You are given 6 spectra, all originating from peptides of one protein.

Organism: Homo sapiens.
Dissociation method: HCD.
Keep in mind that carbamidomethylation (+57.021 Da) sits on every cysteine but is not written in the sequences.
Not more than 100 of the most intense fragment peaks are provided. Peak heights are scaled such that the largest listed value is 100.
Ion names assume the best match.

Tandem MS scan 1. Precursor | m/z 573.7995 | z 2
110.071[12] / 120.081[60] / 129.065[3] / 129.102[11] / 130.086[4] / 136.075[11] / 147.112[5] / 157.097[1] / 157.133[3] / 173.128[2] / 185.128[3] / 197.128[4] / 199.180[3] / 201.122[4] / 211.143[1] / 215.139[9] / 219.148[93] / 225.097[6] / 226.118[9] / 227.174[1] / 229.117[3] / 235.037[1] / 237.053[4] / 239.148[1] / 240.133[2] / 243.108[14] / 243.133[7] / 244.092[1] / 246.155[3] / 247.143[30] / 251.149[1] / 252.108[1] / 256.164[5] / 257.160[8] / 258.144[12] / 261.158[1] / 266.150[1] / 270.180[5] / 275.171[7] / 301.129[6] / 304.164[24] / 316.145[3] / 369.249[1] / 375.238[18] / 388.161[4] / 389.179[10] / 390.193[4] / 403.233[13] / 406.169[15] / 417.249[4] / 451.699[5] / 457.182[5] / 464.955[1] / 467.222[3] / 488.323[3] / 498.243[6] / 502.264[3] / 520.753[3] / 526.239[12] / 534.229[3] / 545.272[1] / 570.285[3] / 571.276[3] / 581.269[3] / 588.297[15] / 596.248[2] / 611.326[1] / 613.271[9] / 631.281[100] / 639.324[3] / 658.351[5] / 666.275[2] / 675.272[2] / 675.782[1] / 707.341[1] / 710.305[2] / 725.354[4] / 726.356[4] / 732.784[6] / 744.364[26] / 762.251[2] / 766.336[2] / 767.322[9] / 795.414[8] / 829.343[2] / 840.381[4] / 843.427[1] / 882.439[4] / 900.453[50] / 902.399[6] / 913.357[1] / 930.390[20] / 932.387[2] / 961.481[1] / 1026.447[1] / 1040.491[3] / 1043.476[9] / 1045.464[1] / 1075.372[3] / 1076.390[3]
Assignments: y2 243.11; y3 406.17; y4 534.23; y5 631.28; y5++ 316.15; y6 744.36; y7 843.43; y8 900.45; b2 247.14; b3 304.16; b4 403.23; y2-H2O 225.10; y3-H2O 388.16; y5-H2O 613.27; y6-H2O 726.36; y8-H2O 882.44; a2 219.15; a4 375.24; int(VG-CO) 129.10; int(VG) 157.10; int(IP) 211.14; int(PQ) 226.12; int(VGV) 256.16; int(GVI) 270.18; int(YH) 301.13; int(VGVI) 369.25; int(PQY) 389.18; int(IPQY) 502.26; int(PQYH) 526.24; immonium H 110.07; immonium F 120.08; immonium Y 136.08
Sequence: FVGVIPQYHS
P(correct): 0.99

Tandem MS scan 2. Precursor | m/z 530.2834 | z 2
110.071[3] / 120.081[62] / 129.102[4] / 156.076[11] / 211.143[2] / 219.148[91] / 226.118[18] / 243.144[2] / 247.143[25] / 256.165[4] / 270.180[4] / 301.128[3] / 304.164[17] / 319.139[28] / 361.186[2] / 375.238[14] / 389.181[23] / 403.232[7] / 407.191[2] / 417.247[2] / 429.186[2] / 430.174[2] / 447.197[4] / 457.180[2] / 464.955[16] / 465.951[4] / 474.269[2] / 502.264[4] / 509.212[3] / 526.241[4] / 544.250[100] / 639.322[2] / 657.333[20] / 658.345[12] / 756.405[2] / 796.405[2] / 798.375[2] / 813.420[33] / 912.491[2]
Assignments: y1 156.08; y2 319.14; y3 447.20; y4 544.25; y5 657.33; y6 756.41; y7 813.42; y8 912.49; b2 247.14; b3 304.16; b4 403.23; y2-H2O 301.13; y3-H2O 429.19; y3-NH3 430.17; y4-H2O 526.24; a2 219.15; a4 375.24; int(IP) 211.14; int(PQ) 226.12; int(VGV) 256.17; int(GVI) 270.18; int(PQY) 389.18; int(IPQY) 502.26; immonium H 110.07; immonium F 120.08
Sequence: FVGVIPQYH
P(correct): 0.99

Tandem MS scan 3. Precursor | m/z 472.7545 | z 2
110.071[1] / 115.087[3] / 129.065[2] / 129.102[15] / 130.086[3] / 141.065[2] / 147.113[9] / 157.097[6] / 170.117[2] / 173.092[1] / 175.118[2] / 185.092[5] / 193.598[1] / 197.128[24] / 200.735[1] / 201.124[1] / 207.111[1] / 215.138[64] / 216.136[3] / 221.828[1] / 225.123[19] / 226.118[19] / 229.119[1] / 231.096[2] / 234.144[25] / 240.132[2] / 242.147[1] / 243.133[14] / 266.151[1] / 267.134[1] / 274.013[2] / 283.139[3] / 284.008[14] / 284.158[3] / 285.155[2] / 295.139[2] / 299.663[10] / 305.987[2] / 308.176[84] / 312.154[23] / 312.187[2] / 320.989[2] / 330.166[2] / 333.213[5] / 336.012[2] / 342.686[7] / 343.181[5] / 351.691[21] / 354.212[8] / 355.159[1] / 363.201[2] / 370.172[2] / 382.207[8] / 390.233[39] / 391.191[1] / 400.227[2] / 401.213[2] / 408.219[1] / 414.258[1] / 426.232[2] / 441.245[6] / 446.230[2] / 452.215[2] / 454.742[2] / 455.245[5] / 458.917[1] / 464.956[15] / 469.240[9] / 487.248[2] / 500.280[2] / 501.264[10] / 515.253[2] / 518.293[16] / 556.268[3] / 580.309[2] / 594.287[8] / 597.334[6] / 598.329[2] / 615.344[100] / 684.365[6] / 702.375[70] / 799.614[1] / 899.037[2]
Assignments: y1 147.11; y2 234.14; y3 333.21; y4 390.23; y5 518.29; y6 615.34; y6++ 308.18; y7 702.38; y7++ 351.69; b2 243.13; b3 330.17; y1-H2O 129.10; y1-NH3 130.09; y2-H2O 216.14; y5-H2O 500.28; y5-NH3 501.26; y6-H2O 597.33; y6-NH3++ 299.66; y7-H2O 684.37; y7-H2O++ 342.69; y7-NH3++ 343.18; b2-H2O 225.12; b3-H2O 312.15; b6-H2O 594.29; a2 215.14; int(GV) 157.10; int(SP) 185.09; int(LS) 201.12; int(PQ) 226.12; int(PQG) 283.14; int(QGV) 285.16; int(SPQG) 370.17; int(PQGV) 382.21; int(LSPQ) 426.23; int(PQGVS) 469.24
Sequence: ELSPQGVSK
P(correct): 0.99

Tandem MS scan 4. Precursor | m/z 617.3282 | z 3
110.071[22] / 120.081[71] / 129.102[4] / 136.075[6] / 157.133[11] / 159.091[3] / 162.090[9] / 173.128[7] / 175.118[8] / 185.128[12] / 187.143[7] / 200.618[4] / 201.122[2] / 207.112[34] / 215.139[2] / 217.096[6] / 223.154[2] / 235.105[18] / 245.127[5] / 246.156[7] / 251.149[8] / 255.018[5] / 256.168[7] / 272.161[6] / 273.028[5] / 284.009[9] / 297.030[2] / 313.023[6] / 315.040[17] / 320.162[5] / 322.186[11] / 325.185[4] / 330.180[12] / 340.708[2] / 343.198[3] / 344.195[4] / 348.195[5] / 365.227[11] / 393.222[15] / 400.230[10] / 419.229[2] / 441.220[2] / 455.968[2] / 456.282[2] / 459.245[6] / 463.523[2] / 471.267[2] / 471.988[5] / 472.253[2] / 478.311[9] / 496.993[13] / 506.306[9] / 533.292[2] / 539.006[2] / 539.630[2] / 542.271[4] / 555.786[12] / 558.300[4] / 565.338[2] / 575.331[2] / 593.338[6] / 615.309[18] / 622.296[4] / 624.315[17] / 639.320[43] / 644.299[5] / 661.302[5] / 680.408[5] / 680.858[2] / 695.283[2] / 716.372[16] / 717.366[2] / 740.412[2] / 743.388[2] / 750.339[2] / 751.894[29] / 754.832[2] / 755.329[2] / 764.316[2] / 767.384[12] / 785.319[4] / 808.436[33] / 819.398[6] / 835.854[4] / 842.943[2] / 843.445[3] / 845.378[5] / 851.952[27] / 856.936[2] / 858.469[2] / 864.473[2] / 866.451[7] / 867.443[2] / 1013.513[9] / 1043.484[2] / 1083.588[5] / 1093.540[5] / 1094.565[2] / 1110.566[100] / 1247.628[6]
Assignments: y1 175.12; y3 441.22; y4 542.27; y5 639.32; y5++ 320.16; y6 767.38; y7 866.45; y8 1013.51; y9 1110.57; y9++ 555.79; y10 1247.63; y10++ 624.32; y11++ 680.86; y12++ 716.37; y13++ 751.89; y14++ 808.44; y15++ 851.95; b2 235.11; b3 348.20; b4 419.23; b7 740.41; b10 1083.59; y5-NH3 622.30; y6-NH3 750.34; y9-NH3 1093.54; y10-H2O++ 615.31; y13-NH3++ 743.39; y15-H2O++ 842.94; y15-NH3++ 843.45; b2-H2O 217.10; b3-H2O 330.18; b5-H2O 472.25; b10-H2O++ 533.29; a2 207.11; int(LA-CO) 157.13; int(SL-CO) 173.13; int(LA) 185.13; int(SL) 201.12; int(LH-CO) 223.15; int(PF) 245.13; int(LH) 251.15; int(SLA) 272.16; int(ALH) 322.19; int(VQP) 325.19; int(SLAA) 343.20; int(PFV) 344.20; int(AALH) 393.22; immonium H 110.07; immonium F 120.08
Sequence: FSLAALHPFVQPTHER
P(correct): 0.99

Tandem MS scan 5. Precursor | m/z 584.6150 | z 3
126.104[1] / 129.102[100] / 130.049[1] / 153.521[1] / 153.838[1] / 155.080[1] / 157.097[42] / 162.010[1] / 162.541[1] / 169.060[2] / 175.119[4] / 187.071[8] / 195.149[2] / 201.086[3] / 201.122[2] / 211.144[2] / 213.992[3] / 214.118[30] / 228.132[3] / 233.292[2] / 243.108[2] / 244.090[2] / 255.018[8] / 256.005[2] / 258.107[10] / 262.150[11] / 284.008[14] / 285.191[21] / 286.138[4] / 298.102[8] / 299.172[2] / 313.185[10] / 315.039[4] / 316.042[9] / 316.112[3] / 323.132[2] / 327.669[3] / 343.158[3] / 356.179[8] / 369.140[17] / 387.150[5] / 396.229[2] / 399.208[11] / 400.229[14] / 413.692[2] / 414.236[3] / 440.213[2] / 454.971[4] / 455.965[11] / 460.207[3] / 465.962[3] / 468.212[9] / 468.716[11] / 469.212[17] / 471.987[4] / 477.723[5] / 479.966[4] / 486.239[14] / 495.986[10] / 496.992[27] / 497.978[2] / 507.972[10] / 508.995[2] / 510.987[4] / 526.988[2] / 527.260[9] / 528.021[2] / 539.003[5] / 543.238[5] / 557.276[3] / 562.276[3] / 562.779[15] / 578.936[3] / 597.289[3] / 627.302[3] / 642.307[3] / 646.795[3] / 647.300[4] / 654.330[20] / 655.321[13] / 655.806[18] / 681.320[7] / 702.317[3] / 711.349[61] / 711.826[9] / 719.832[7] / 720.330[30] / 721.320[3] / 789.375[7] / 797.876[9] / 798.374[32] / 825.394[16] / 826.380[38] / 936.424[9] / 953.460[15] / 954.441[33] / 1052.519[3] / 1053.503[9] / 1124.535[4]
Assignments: y1 175.12; y2 262.15; y3 399.21; y4 486.24; y5 557.28; y6 654.33; y6++ 327.67; y7 711.35; y7++ 356.18; y8 826.38; y8++ 413.69; y9 954.44; y9++ 477.72; y10 1053.50; y10++ 527.26; y11 1124.54; y11++ 562.78; y12++ 627.30; y13++ 655.81; y14++ 720.33; y16++ 798.37; b2 157.10; b3 214.12; b4 313.19; y4-NH3 469.21; y9-H2O 936.42; y9-H2O++ 468.72; y13-H2O++ 646.80; y13-NH3++ 647.30; y14-NH3++ 711.83; b8-H2O 681.32; a2 129.10; a4 285.19; precursor-NH3+++ 578.94; int(GP) 155.08; int(EG-H2O) 169.06; int(EG) 187.07; int(EA) 201.09; int(VQ) 228.13; int(QN(deam)) 244.09; int(GEA) 258.11; int(GVE) 286.14; int(EGE-H2O) 298.10; int(AVQ) 299.17; int(EGE) 316.11; int(VQN(deam)) 343.16; int(EGEA) 387.15
Sequence: GVGVEGEAVQN(deam)GPASHSR
P(correct): 0.98

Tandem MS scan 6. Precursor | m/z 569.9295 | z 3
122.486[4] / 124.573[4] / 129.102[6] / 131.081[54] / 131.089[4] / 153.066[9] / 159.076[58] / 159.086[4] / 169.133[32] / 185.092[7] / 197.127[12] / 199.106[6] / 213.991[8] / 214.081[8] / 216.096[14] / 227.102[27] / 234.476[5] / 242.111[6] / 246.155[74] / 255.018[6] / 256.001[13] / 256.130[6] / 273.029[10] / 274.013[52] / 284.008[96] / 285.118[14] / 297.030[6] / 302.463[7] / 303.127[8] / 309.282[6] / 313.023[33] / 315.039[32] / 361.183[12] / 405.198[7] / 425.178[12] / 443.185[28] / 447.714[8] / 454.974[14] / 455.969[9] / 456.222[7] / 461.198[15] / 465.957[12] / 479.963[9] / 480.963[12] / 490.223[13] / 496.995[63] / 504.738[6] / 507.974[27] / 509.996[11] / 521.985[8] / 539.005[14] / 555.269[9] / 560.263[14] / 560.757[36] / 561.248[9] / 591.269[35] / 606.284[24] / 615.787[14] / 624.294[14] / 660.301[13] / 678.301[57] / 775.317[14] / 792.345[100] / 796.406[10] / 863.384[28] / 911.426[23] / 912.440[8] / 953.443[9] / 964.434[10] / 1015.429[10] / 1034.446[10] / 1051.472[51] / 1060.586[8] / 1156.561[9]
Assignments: y2 246.16; y3 361.18; y4 490.22; y5 591.27; y6 678.30; y7 792.35; y8 863.38; y9 964.43; y10 1051.47; y12++ 624.29; b2 159.08; b3 216.10; b4 303.13; b6 461.20; y6-H2O 660.30; y7-NH3 775.32; y10-NH3 1034.45; y12-NH3++ 615.79; b4-H2O 285.12; b6-H2O 443.19; a2 131.08; int(PV-CO) 169.13; int(PV) 197.13; int(SAP) 256.13
Sequence: SAGSSAPVSTANSTEDAR
P(correct): 0.99

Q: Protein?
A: Raftlin (RFTN1, Q14699).

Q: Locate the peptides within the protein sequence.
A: FSLAALHPFVQPTHER (77-92), FVGVIPQYH (158-166), FVGVIPQYHS (158-167), SAGSSAPVSTANSTEDAR (171-188), ELSPQGVSK (248-256), GVGVEGEAVQNGPASHSR (528-545).

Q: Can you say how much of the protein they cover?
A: Of 578 residues, they cover 71 (12%).